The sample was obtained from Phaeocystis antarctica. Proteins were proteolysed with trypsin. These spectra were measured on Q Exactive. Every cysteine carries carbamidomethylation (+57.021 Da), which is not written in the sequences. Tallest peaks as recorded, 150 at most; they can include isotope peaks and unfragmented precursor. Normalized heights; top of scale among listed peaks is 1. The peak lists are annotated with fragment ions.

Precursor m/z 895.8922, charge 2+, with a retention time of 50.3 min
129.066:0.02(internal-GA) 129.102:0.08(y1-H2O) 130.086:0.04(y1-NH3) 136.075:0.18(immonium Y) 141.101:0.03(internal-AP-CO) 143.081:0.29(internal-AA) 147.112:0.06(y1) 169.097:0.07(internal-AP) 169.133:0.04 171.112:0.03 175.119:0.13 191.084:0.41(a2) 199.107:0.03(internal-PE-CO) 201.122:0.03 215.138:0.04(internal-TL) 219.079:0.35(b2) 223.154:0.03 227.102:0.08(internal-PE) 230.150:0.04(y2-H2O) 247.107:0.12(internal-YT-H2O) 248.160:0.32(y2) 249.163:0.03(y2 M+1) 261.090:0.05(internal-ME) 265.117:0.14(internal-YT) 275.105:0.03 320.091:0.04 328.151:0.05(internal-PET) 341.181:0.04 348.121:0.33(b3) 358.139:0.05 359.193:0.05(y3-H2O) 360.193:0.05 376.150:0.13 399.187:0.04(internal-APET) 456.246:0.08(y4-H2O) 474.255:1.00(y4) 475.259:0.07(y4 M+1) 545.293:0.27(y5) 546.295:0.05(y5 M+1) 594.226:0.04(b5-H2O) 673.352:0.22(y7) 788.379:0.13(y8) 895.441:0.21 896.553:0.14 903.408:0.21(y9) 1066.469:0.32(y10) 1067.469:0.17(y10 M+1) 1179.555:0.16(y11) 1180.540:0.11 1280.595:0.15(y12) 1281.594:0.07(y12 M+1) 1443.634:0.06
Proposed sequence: SMEYTLYDDGAAPETK
Certainty: almost certain
Modified residues: none | Elemental formula: C77H115N17O30S | Calculated mass: 1789.7716 Da | Intensity explained: 84% | Cleavages seen: 12 of 15 | Protein: Myosin motor domain-containing protein (PANT1444_LOCUS8416, A0A7S0HLT6) | Protein positions: 1194-1209 | Taxon: Phaeocystis antarctica | Neutral mass: 1789.770 Da | Order taken from the database: S1-M2, G10-A11, P13-E14